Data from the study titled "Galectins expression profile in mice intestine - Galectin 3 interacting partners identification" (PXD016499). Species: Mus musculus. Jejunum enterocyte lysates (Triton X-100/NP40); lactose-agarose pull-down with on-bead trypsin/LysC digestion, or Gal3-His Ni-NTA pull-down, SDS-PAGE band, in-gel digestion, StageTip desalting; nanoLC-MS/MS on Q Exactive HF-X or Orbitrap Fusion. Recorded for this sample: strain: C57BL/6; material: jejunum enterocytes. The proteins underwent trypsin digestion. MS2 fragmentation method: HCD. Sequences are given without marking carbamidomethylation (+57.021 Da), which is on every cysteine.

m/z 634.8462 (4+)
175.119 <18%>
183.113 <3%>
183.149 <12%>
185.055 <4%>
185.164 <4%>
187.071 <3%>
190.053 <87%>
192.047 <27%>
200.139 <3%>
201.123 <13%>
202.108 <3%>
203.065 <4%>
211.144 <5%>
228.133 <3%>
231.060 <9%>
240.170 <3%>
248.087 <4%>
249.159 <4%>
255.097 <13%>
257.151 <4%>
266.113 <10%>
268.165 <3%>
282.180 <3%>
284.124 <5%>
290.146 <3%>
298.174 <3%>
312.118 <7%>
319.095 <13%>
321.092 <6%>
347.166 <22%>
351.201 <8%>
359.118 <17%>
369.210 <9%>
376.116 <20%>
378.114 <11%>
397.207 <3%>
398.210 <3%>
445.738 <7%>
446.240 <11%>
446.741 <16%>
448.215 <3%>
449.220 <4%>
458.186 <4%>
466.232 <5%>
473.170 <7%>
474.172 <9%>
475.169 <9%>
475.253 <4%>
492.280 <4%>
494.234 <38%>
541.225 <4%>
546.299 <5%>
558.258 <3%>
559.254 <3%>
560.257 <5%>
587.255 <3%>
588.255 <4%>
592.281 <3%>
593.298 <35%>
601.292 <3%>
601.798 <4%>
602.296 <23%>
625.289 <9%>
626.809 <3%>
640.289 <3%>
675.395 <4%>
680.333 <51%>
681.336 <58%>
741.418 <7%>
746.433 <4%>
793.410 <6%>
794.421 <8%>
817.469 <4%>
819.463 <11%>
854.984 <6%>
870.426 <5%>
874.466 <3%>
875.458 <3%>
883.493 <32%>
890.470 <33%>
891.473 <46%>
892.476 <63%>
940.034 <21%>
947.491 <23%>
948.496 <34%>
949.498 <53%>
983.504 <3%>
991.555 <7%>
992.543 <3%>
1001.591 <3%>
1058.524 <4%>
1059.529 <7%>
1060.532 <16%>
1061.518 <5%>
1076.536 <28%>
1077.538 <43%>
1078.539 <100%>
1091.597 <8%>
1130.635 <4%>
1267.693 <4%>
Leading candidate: DDQVTVIGAGVTLHEALAAAESLKK
Confidence: 90%
Modified residues: none; Molecular formula: C110H186N30O38; Calculated monoisotopic mass: 2535.3544 Da; Error: +0.5 ppm; Share of listed intensity explained: 11%; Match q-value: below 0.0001; From protein: Transketolase (Tkt, P40142); Protein positions: 500-524; Protein's organism: Mus musculus; Observed mass: 2535.356 Da; Order not fixed by the main ion series: T5-V6, G10-V11, T12-L13, A16-L17, A20-K25
Peak assignments: y6 = 675.40, y7 = 746.43, y8 = 817.47, y10 = 1001.59, y11 = 1130.64, y12 = 1267.69, y14^2+ = 741.42, y16^2+ = 819.46, y17^2+ = 854.98, y18^2+ = 883.49, y19^2+ = 940.03, b2 = 231.06, b3 = 359.12, b4 = 458.19, b5-H2O = 541.23, b6-H2O = 640.29, a2 = 203.07